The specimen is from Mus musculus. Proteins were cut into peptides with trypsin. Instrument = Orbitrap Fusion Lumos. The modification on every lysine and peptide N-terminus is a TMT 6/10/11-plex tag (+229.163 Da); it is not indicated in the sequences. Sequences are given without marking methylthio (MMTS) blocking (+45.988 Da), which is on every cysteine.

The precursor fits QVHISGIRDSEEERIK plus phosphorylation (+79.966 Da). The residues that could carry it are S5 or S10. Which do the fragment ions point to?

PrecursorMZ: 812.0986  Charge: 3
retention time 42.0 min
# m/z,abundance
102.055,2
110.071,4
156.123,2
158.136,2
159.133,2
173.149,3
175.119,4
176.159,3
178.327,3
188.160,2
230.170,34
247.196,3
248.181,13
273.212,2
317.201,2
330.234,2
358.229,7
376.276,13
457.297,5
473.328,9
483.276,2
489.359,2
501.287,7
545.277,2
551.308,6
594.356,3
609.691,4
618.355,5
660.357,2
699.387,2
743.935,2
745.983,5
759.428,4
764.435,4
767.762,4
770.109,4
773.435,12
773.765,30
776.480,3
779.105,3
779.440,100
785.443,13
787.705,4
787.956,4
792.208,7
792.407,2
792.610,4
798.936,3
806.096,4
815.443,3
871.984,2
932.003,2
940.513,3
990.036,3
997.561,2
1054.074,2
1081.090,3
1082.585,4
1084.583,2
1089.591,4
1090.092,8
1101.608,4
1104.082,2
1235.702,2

The modification lies on S10, hence QVHISGIRDS[+79.9663]EEERIK. Putting the modification on S10 matches b(9)^2 at 618.355, y(10)^2 at 792.407 and b(9) at 1235.702; putting it on S5 does not.

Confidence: high
Annotated peaks: 102.055 imm E, 110.071 imm H, 230.170 intact tag, 330.234 a(1), 358.229 b(1), 376.276 y(1), 457.297 b(2), 489.359 y(2), 551.308 y(7)-H3PO4^2, 594.356 b(3), 618.355 b(9)^2, 779.440 precursor-H3PO4^3, 792.407 y(10)^2, 806.096 precursor-H2O^3, 815.443 y(12)-H3PO4^2, 871.984 y(13)-H3PO4^2, 940.513 y(14)-H3PO4^2, 1101.608 y(7)-H3PO4, 1235.702 b(9)